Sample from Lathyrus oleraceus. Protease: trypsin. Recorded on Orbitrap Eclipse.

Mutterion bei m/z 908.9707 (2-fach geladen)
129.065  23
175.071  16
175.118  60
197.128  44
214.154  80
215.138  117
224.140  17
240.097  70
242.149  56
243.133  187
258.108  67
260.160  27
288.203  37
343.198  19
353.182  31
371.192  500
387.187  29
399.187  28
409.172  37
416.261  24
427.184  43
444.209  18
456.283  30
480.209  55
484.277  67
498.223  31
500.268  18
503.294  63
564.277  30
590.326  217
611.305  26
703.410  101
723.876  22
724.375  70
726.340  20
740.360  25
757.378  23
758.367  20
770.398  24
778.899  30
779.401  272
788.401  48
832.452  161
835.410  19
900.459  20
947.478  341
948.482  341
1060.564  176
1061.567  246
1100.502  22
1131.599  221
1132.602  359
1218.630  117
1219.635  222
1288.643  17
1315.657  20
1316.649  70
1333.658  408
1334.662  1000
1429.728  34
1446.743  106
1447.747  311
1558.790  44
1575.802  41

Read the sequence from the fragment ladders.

The uncharged mass of the precursor at m/z 908.9707 (2+) is 1815.927 Da.

y ladder from the C-terminus, baseline water + proton = 19.018:
y1 175.118: +156.100 = R
y2 288.203: +113.085 = L/I
y3 416.261: +128.058 = Q
y4 503.294: +87.033 = S
y5 590.326: +87.032 = S
y6 703.410: +113.084 = L/I
y7 832.452: +129.042 = E
y8 947.478: +115.026 = D
y9 1060.564: +113.086 = L/I
y10 1131.599: +71.035 = A
y11 1218.630: +87.031 = S
y12 1333.658: +115.028 = perhaps D
y13 1446.743: +113.085 = L/I
Whole peptide (MH+) minus the last y ion: 370.19 = a gap that this step does not resolve

The b series is read from the N-terminus and starts from a proton (1.007):
b2 243.133: +242.126 = a gap consistent with E + L/I, or K + N
b3 371.192: +128.059 = Q
b4 484.277: +113.085 = L/I
b? 757.378: +273.101 = a gap consistent with C(+57.02) + L/I, or S + W

Sequence with mass gaps: (242.126 Da)QL(115.028 Da)SALDELSSQLR. Read L as L or I.

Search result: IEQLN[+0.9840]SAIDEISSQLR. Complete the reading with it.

IE weighs 242.127, for the gap of 242.126.
N[+0.9840] weighs 115.027, for the gap of 115.028.
Total: 1815.921 Da calculated, 1815.927 Da from the precursor.

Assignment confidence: high
Assigned peaks:
y1: 175.118
y2: 288.203
y3: 416.261
y4: 503.294
y5: 590.326
y6: 703.410
y7: 832.452
y8: 947.478
y9: 1060.564
y10: 1131.599
y11: 1218.630
y12: 1333.658
y13: 1446.743
y13++: 723.876
b2: 243.133
b3: 371.192
b4: 484.277
b7: 757.378
y12-H2O: 1315.657
y13-NH3: 1429.728
y14-H2O++: 778.899
b3-H2O: 353.182
a2: 215.138
a3: 343.198
a4: 456.283
precursor-NH3++: 900.459
internal SS: 175.071
internal QL-CO: 214.154
internal EQ-H2O: 240.097
internal QL: 242.149
internal EQ: 258.108
internal LN[+0.9840]SA: 387.187
internal QLN[+0.9840]S: 444.209
y8 iso1: 948.482